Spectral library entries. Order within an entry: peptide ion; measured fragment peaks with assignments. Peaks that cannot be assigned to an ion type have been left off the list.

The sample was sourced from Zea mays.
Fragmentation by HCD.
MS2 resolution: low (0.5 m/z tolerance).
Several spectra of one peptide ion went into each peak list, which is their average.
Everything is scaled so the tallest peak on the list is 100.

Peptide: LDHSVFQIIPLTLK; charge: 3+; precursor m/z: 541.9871
147.11	7	y1
286.24	11	y5²⁺
361.31	17	y3
425.37	9	a4
454.40	3	y8-H2O²⁺
474.41	4	y4
524.34	4	a5
534.36	14	b5-H2O
535.39	3	b5-H2O 13C
552.36	14	b5
571.50	100	y5
572.47	19	y5 13C
666.57	3	y6-H2O
681.45	4	b6-H2O
684.56	21	y6
699.44	16	b6
700.44	3	b6 13C
797.64	12	y7
809.51	7	b7-H2O
827.49	42	b7
828.51	10	b7 13C
922.60	5	b8-H2O
940.57	23	b8
941.61	6	b8 13C
ID confidence: 0.99

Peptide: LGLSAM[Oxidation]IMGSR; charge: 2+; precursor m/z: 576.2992
143.07	48	a2
171.10	50	b2
175.14	40	y1
319.23	27	y3
450.27	44	y4
563.38	50	y5
567.49	24	p-H2O²⁺
710.44	51	y6
781.55	61	y7
868.47	100	y8
869.42	36	y8 13C
1038.54	30	y10
ID confidence: 0.99

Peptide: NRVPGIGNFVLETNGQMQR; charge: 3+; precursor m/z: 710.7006
136.05	14	b2²⁺
175.15	27	y1
271.20	15	b2
370.28	25	b3
405.11	22	b8²⁺
434.32	19	y3
478.59	100	b9²⁺
609.54	27	a6
619.41	39	y5
637.51	24	b6
694.47	15	b7
733.45	37	y6
808.58	62	b8
834.48	62	y7
835.49	43	y7 13C
927.62	29	a9
946.55	23	y8-NH3
955.57	50	b9
963.51	53	y8
1026.67	18	a10
1054.71	31	b10
1059.59	23	y9-NH3
1060.60	16	y9-NH3 13C
1076.61	74	y9
ID confidence: 0.99